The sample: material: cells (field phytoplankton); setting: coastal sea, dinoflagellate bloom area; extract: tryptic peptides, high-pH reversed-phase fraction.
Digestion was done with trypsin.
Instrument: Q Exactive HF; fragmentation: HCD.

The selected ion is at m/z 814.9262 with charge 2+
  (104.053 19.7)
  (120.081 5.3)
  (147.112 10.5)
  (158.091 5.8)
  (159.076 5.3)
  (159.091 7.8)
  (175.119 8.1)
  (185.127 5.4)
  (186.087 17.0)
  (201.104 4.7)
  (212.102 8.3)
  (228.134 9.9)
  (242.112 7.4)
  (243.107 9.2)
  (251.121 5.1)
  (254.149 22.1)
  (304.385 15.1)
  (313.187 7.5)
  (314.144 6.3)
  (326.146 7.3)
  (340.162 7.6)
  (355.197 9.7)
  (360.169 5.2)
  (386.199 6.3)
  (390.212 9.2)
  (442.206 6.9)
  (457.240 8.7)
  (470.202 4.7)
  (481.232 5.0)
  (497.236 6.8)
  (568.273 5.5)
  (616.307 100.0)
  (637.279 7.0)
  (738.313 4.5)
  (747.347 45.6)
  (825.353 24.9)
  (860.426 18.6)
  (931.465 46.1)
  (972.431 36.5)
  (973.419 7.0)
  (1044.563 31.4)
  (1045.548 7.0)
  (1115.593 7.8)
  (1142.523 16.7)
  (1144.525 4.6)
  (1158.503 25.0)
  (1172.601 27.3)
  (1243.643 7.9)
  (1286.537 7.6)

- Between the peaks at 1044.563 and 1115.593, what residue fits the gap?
  Spacing 71.030 -> alanine (A), residue mass 71.037.

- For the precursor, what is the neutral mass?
  The m/z less the proton mass (1.00728), all multiplied by 2, is 1627.838 Da.

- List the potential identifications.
  1. ASLNAGAIAIMPEGWK: secure

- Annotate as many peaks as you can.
  616.307 y5, 931.465 y8, 747.347 y6, 1044.563 y9, 1172.601 y11, 254.149 b3-H2O, 104.053 imm M, 860.426 y7, 186.087 internal NA, 147.112 y1, 228.134 internal LN, 243.107 internal NAG, 390.212 y3, 457.240 b5, 1243.643 y12, 1115.593 y10, 159.091 imm W, 313.187 internal AGAI, 497.236 b6-NH3, 314.144 internal NAGA, 386.199 b4, 158.091 internal NA-CO, 568.273 b7-NH3, 185.127 internal AI, 159.076 b2, 470.202 internal PEGW